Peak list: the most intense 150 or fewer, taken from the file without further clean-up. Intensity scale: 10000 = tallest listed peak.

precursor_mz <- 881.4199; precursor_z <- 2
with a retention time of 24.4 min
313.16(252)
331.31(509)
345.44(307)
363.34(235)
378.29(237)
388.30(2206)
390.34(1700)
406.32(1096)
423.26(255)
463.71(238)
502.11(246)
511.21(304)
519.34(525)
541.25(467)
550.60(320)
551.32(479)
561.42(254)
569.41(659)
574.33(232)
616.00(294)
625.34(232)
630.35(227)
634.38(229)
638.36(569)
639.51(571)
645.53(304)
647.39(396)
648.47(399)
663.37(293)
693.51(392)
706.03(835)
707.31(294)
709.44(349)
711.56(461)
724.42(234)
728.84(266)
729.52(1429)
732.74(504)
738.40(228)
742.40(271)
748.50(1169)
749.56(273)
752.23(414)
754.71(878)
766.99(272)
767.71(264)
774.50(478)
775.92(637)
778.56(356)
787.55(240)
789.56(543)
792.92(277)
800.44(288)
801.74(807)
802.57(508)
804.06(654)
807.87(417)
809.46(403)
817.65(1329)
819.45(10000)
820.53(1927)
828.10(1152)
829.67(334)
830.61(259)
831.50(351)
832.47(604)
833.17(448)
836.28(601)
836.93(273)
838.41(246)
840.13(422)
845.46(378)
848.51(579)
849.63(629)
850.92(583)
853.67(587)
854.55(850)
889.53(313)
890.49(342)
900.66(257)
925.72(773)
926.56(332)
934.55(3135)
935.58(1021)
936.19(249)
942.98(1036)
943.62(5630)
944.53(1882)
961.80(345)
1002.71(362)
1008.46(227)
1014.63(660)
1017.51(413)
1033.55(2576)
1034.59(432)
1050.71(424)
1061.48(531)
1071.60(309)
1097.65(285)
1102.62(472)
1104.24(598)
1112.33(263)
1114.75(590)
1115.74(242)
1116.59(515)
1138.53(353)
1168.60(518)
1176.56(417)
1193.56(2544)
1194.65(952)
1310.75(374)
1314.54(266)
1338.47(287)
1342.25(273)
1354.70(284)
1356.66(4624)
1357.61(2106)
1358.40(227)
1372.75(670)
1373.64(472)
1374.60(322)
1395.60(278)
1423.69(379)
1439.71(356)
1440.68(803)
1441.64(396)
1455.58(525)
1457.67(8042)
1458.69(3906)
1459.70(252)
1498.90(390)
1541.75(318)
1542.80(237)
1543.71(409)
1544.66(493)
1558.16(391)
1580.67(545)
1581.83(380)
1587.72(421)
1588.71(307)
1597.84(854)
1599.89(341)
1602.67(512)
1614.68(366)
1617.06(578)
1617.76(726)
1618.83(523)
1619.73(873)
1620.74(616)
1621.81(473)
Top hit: (itraq8)-TYC(cam)VDATQETNR
Assignment confidence: very strong, 99%
Molecular formula: C65[13C]7H116N21[15N]O27S; Calculated mass: 1760.8306 Da; Matched intensity: 42%; Bonds covered: 10 of 11; Measured neutral mass: 1760.825 Da; Residues whose order the peaks leave open: T10-N11
Fragment ions: y7 at 819.45, b5 at 943.62, y11 at 1356.66, y8 at 934.55, y9 at 1033.55, y10 at 1193.56, y11 iso1 at 1357.61, y7 iso1 at 820.53, b5 iso1 at 944.53, y3 at 390.34, b3 at 729.52, y6 at 748.50, b1 at 406.32, y8 iso1 at 935.58, y10 iso1 at 1194.65, b9 at 1372.75, b6 at 1014.63, b2 at 569.41, y4 at 519.34, b2-H2O at 551.32, b9 iso1 at 1373.64, y9 iso1 at 1034.59, b11 at 1587.72, y5 at 647.39, b11 iso1 at 1588.71, b7-H2O at 1097.65, b9-H2O at 1354.70, y6 iso1 at 749.56, a1 at 378.29

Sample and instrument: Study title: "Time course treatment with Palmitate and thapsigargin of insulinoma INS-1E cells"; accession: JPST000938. In terms of species, the sample is from Rattus rattus. Conditions of this sample: material: INS-1E insulinoma cells; strain: INS-1E. Cleavage enzyme: trypsin. These are CID spectra acquired on LTQ Orbitrap Velos. MS2 resolution: low (0.5 m/z tolerance).